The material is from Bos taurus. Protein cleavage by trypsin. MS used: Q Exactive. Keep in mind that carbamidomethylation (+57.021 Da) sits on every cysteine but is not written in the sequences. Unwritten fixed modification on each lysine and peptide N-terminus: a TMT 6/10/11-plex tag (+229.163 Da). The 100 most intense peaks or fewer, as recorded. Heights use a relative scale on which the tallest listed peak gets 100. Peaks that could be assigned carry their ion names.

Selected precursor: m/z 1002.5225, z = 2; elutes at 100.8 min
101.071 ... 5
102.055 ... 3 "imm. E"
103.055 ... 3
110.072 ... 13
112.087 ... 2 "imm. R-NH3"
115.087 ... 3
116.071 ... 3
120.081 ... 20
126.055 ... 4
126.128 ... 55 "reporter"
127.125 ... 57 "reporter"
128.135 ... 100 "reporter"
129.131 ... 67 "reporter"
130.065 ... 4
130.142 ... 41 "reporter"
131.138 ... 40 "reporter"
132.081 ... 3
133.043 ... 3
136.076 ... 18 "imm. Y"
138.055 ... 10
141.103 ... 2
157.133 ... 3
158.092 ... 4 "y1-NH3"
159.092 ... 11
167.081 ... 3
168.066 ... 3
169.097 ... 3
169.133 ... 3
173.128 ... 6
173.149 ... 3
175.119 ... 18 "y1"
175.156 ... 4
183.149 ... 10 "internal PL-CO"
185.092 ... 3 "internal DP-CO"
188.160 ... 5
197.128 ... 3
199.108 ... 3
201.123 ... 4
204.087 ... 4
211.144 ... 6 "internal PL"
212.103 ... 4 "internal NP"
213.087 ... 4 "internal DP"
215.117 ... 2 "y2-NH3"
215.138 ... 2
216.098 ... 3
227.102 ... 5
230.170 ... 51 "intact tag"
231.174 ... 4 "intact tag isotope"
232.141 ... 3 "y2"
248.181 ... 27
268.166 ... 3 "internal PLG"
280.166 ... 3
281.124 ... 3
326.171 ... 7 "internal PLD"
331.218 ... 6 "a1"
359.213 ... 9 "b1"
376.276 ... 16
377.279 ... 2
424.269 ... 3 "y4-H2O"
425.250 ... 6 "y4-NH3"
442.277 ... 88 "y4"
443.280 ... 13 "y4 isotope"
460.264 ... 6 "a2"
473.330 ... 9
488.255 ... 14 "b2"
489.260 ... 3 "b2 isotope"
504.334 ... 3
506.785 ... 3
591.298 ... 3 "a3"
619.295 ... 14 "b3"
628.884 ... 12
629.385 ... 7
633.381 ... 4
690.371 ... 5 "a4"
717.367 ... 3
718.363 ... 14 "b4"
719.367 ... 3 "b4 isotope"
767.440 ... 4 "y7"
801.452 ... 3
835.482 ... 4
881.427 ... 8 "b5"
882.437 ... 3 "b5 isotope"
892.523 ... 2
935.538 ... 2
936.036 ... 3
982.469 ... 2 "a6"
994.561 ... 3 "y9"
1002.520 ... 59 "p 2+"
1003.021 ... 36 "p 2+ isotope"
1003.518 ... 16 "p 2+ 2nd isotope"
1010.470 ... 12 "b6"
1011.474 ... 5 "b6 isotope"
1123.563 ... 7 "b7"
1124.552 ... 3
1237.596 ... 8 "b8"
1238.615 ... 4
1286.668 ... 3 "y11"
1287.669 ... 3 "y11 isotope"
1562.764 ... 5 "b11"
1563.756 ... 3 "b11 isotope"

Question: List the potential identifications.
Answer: EEMVYELNPLDPLGR, very strong, 99%

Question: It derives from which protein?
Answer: Complement C4 (C4, P01030), residues 940 to 954; the same sequence is also encoded elsewhere (other genes: 1).

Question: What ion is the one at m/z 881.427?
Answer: The annotation at m/z 881.427 is b5, which stands for the first 5 residues (EEMVY), charge 1+.

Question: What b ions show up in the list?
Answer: b1, b2, b3, b4, b5, b6, b7, b8 and b11.

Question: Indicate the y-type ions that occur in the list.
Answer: y1, y2, y4, y7, y9 and y11.